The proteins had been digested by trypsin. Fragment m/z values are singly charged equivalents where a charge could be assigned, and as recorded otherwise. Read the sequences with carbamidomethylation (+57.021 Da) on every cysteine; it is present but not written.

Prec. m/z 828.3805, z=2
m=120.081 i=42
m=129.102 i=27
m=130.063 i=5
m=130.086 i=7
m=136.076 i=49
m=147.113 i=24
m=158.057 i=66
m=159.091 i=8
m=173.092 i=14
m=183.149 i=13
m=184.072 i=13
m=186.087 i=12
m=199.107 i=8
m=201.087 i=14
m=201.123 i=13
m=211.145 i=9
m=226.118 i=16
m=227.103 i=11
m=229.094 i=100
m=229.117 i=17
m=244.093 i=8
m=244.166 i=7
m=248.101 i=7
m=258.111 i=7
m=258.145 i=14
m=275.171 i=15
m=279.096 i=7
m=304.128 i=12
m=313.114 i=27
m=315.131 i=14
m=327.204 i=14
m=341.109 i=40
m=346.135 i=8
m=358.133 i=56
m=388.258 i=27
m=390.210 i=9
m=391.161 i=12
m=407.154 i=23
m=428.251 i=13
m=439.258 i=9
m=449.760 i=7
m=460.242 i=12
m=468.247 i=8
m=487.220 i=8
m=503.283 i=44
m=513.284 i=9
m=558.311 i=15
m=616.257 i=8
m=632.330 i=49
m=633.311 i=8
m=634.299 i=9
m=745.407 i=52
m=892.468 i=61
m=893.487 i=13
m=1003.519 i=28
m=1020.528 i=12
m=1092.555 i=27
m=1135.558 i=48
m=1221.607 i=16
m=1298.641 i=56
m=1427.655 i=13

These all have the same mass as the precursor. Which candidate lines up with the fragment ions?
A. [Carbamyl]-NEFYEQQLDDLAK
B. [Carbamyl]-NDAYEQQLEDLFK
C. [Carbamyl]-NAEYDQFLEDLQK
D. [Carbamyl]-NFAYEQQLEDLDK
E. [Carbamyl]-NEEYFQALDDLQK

C, [Carbamyl]-NAEYDQFLEDLQK. Matching the b and y ions to the spectrum gives 2 for A, 4 for B, 14 for C, 2 for D and 5 for E.

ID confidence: 0.85
Ion assignments: F immonium (120.081), y1-H2O (129.102), a1 (130.063), y1-NH3 (130.086), Y immonium (136.076), y1 (147.113), b1 (158.057), int AE-CO (173.092), int AE (201.087), int DL-CO (201.123), b2 (229.094), int DL (229.117), int DQ (244.093), y2-NH3 (258.145), y2 (275.171), int YD (279.096), b3-NH3 (341.109), b3 (358.133), y3 (388.258), int DQF (391.161), int YDQ (407.154), y4 (503.283), y5 (632.330), y6 (745.407), y7 (892.468), y8-NH3 (1003.519), y8 (1020.528), y9 (1135.558), y10 (1298.641), y11 (1427.655)